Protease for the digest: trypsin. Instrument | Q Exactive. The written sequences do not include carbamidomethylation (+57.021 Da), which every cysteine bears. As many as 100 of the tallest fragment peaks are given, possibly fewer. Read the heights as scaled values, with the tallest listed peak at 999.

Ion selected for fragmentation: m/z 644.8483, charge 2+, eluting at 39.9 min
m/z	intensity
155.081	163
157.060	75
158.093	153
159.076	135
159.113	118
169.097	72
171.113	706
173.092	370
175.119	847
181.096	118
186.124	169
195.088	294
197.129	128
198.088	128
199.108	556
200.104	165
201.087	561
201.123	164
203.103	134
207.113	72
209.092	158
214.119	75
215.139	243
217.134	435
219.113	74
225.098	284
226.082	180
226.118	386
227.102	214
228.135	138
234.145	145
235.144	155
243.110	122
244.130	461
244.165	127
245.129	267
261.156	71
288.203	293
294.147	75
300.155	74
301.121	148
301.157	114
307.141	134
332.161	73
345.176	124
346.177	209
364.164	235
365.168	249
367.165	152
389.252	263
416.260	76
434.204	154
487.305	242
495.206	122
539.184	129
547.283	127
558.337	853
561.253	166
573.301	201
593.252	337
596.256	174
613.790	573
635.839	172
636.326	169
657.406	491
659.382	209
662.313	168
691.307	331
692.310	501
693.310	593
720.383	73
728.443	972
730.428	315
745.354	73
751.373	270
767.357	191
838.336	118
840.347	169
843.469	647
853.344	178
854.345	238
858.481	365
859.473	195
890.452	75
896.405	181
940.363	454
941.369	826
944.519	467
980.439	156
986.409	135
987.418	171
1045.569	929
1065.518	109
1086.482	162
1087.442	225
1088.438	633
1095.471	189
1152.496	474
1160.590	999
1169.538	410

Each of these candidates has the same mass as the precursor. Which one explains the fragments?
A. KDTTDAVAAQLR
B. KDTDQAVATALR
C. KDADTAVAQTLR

Which one? A, KDTTDAVAAQLR. Matching the b and y ions to the spectrum gives 14 for A, 7 for B and 6 for C.

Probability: 99%
Peak annotations:
- 175.12: y1 +R
- 288.20: y2 +L
- 416.26: y3 +Q
- 487.31: y4 +A
- 558.34: y5 +A
- 657.41: y6 +V
- 728.44: y7 +A
- 843.47: y8 +D
- 944.52: y9 +T
- 1045.57: y10 +T
- 1160.59: y11 +D
- 244.13: b2 +KD
- 345.18: b3 +T
- 561.25: b5 +TD
- 158.09: y1-17
- 226.12: b2-18
- 227.10: b2-17
- 635.84: precursor-18^2+